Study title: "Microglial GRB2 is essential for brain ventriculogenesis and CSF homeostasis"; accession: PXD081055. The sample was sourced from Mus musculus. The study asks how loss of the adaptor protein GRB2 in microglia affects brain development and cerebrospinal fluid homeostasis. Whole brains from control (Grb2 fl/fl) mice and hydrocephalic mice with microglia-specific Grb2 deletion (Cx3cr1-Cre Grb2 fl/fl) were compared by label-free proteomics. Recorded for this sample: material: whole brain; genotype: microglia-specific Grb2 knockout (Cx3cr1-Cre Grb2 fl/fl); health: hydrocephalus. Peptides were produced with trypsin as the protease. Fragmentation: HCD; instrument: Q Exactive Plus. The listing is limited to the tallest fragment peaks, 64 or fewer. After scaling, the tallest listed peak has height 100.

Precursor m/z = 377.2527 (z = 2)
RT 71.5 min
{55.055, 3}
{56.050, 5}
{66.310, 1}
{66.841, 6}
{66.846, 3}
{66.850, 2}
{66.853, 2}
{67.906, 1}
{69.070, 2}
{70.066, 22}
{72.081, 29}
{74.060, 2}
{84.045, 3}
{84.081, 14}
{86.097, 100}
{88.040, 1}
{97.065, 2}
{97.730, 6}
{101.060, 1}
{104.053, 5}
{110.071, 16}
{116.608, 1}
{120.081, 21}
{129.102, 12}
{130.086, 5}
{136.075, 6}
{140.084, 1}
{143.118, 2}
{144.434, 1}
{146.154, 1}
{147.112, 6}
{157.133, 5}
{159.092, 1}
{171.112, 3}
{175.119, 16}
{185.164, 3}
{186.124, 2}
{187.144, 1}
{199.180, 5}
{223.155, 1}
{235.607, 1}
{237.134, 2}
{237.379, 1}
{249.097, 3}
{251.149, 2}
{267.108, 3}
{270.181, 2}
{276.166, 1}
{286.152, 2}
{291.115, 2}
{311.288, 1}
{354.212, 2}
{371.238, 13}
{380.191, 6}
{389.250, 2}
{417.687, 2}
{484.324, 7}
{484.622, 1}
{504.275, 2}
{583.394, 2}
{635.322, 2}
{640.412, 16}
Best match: LGVLPVR
Probability correct: 0.98
Elemental formula: C35H64N10O8
Theoretical neutral mass: 752.4909 Da
Explained intensity: 53%
Bonds covered: 5 of 6
Source protein: Rho guanine nucleotide exchange factor 10 (Arhgef10, Q8C033)
Residues: 1042-1048
Order not fixed by the main ion series: P5-V6
Assignments:
m/z 70.07: imm. P
m/z 72.08: imm. V
m/z 86.10: imm. L/I
m/z 143.12: a2
m/z 171.11: b2
m/z 175.12: y1
m/z 270.18: b3
m/z 354.21: y3-NH3
m/z 371.24: y3
m/z 484.32: y4
m/z 583.39: y5
m/z 640.41: y6